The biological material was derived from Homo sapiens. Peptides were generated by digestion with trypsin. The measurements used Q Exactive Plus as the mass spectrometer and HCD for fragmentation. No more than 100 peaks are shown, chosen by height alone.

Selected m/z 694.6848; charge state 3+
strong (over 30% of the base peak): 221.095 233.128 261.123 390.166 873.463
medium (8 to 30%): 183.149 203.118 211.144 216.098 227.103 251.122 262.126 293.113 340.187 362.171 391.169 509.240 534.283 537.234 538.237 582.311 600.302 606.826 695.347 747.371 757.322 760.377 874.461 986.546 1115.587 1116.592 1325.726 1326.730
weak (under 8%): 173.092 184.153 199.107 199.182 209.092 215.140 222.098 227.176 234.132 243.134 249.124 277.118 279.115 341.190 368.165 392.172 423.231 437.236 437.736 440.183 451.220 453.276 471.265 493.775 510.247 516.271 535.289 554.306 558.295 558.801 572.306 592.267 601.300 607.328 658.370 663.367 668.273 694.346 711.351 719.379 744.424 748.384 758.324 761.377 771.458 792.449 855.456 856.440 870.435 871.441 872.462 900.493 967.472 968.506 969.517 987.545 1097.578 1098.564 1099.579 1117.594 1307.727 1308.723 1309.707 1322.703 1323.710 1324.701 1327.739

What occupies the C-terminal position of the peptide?
Alanine, A.

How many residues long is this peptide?
18 amino acid residues.

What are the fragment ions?
y2 221.095, y3 368.165, y6 757.322, b2 216.098, b5 534.283, b7 760.377, b8 873.463, b8(2+) 437.236, b9 986.546, b9(2+) 493.775, b10 1115.587, b10(2+) 558.295, b11(2+) 606.826, b12 1325.726, b12(2+) 663.367, b5-18 516.271, b8-18 855.456, b8-17 856.440, b9-17 969.517, b10-18 1097.578, b10-17 1098.564, b12-18 1307.727, internal-PEL 340.187, internal-PYE 390.166, internal-YEF 440.183, internal-PYEF 537.234, internal-PELLE 582.311, internal-PIPYE 600.302, internal-PYEFM 668.273, internal-PIPYEF 747.371, y2 isotope 222.098, internal-PEL isotope 341.190, internal-PYE isotope 391.169, internal-PYE 2nd isotope 392.172, b8(2+) isotope 437.736, b5 isotope 535.289, internal-PYEF isotope 538.237, b10(2+) isotope 558.801, internal-PIPYE isotope 601.300, b11(2+) isotope 607.328, y6 isotope 758.324, b7 isotope 761.377, b8 isotope 874.461, b9 isotope 987.545, b10 isotope 1116.592, b10 2nd isotope 1117.594, b12-18 isotope 1308.723, b12 isotope 1326.730, b12 2nd isotope 1327.739

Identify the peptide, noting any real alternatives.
{"TNGK(+4.03)EPELLEPIPYEFMA": "firm"}

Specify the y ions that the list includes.
y2, y3 and y6.